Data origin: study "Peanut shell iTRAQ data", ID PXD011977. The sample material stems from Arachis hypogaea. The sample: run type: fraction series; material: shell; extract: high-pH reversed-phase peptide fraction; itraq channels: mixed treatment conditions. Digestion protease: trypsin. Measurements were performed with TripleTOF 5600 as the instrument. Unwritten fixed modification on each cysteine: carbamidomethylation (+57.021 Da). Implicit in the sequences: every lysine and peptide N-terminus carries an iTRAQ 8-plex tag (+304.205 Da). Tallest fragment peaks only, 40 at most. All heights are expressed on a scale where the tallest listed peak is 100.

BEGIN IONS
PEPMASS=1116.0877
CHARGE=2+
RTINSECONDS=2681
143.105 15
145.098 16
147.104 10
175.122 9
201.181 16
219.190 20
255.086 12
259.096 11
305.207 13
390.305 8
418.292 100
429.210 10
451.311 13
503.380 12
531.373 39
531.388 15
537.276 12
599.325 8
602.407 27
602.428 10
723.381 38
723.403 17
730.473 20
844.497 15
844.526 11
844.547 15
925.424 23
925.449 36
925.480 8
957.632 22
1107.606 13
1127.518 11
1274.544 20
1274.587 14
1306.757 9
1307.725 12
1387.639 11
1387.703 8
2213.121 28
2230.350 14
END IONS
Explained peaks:
y1	175.122
y4	537.276
y6	723.381
y8	925.449
y10	1127.518
y11	1274.544
y12	1387.639
b1	418.292
b2	531.388
b3	602.428
b4	730.473
b5	844.526
b9	1306.757
a1	390.305
a2	503.380
Proposed sequence: LLAQNIFSDSDSVSQFR
Match probability: 99%
Theoretical neutral mass: 2230.1537 Da | Error: +3.2 ppm | Share of listed intensity explained: 45% | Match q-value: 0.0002 | Stretches of unproven order: S8-D9, S10-D11, S12-V13, S14-F16